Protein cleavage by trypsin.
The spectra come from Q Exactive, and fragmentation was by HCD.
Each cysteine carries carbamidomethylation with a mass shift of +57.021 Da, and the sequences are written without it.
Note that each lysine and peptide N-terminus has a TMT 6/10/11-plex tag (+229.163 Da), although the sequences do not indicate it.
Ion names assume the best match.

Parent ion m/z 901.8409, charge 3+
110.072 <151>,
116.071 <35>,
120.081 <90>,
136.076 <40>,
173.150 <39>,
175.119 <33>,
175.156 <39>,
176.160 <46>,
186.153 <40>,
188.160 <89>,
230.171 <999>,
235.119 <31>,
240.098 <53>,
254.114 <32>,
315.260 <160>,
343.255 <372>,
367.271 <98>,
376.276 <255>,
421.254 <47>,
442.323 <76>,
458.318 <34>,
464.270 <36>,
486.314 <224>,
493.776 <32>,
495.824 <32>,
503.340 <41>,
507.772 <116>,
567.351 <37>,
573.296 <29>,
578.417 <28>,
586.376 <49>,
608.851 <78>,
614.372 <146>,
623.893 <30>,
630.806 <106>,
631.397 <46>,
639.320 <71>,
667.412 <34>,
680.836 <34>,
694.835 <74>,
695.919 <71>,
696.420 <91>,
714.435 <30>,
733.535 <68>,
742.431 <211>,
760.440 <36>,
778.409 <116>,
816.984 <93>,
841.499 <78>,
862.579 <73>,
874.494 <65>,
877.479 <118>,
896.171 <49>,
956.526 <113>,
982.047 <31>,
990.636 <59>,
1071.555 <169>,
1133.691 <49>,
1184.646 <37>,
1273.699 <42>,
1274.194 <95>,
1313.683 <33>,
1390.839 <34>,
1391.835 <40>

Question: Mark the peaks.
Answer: 376.276: y1 +K; 733.535: y2 +K; 367.271: y2++; 862.579: y3 +E; 990.636: y4 +Q; 495.824: y4++; 1133.691: y5 +E[+14.0157]; 567.351: y5++; 623.893: y6++ +L; 667.412: y7++ +S; 1390.839: y8 +G; 695.919: y8++; 760.440: y9++ +E; 816.984: y10++ +L; 874.494: y11++ +D; 343.255: b1 +L; 486.314: b2 +E[+14.0157]; 614.372: b3 +Q; 742.431: b4 +Q; 841.499: b5 +V; 956.526: b6 +D; 1071.555: b7 +D; 1184.646: b8 +L; 1313.683: b9 +E; 315.260: a1; 458.318: a2; 586.376: a3; 714.435: a4; 896.171: p-NH3+++; 230.171: tag ion; 696.420: y8++ 13C; 1391.835: y8 13C

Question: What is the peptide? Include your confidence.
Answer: LE[+14.0157]QQVDDLEGSLE[+14.0157]QEKK
Posterior probability: 90%
Alternative assignments: none